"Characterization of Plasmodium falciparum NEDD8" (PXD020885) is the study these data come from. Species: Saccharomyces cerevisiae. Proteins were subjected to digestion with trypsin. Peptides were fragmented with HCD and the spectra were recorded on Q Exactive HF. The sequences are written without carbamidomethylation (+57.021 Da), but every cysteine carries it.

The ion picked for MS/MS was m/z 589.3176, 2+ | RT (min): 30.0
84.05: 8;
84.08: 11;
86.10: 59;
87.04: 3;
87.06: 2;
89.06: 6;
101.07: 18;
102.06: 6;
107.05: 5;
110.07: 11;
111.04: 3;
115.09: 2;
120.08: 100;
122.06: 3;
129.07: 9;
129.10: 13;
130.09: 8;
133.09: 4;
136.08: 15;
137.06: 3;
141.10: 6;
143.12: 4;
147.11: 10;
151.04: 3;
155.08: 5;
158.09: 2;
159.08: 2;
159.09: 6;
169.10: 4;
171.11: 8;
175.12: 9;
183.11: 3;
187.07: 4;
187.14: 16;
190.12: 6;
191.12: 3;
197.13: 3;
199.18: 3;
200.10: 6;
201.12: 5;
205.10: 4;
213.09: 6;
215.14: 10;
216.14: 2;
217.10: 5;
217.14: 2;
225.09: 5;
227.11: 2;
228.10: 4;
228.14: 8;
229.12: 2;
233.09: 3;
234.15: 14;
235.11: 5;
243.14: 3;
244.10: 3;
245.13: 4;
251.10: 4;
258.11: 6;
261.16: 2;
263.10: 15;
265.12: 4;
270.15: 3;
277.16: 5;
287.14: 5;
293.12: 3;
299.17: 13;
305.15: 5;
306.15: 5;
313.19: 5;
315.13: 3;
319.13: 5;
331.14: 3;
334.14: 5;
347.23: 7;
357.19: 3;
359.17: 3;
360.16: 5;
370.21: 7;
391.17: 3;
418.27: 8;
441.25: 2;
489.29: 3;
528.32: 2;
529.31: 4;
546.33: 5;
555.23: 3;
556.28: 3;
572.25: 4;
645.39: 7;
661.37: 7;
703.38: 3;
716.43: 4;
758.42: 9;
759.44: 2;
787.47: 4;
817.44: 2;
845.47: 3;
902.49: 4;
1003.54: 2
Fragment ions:
imm(Q-NH3)	84.05
imm(K-NH3)	84.08
imm(L/I)	86.10
a2	101.07
imm(F)	120.08
b2	129.07
y1-H2O	129.10
y1-NH3	130.09
y1	147.11
y2-H2O	216.14
y2	234.15
int. DAA	258.11
int. AVQ	299.17
int. QAL	313.19
int. AFD	334.14
y3	347.23
int. AAVQ	370.21
y4	418.27
y5-H2O	528.32
y5	546.33
y6	645.39
y7	716.43
y8	787.47
y9	902.49
Sequence: GAFDAAVQALSK - very high
Precursor error: +5.7 ppm; Bonds covered: 10 of 11; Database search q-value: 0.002; Protein's organism: Saccharomyces cerevisiae; Neutral mass: 1176.621 Da; Peptide ends: one end was not made by the enzyme; Stretches of unproven order: G1-A2